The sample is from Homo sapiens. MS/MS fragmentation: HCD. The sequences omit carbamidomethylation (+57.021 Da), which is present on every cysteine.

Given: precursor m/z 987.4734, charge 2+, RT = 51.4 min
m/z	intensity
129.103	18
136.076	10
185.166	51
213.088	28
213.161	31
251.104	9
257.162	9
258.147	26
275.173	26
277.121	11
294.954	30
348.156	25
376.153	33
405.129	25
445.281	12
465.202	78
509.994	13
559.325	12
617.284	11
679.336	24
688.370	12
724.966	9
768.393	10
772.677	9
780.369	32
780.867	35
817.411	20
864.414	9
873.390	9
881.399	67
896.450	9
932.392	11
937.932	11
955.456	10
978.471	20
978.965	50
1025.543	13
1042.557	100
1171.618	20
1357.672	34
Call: VISDSDGEEPKEENGLQK
Confidence: 99%
Calculated mass: 1972.9225 Da
Precursor error: +4.9 ppm
Backbone bonds with an ion: 11 of 17
Protein match: BRCA1-A complex subunit RAP80 (UIMC1, Q96RL1)
Organism: Homo sapiens
Labelled peaks: y1-H2O = 129.103, a2 = 185.166, b2 = 213.161, y2-H2O = 257.162, y2-NH3 = 258.147, y2 = 275.173, int(SDSD) = 405.129, y4 = 445.281, y5 = 559.325, b6 = 617.284, y12++ = 679.336, y6 = 688.370, y14++ = 780.369, y14++ isotope = 780.867, y7 = 817.411, y16++ = 881.399, b9 = 932.392, y17++ = 937.932, precursor-H2O++ = 978.471, precursor-NH3++ = 978.965, y9-NH3 = 1025.543, y9 = 1042.557, y10 = 1171.618, y12 = 1357.672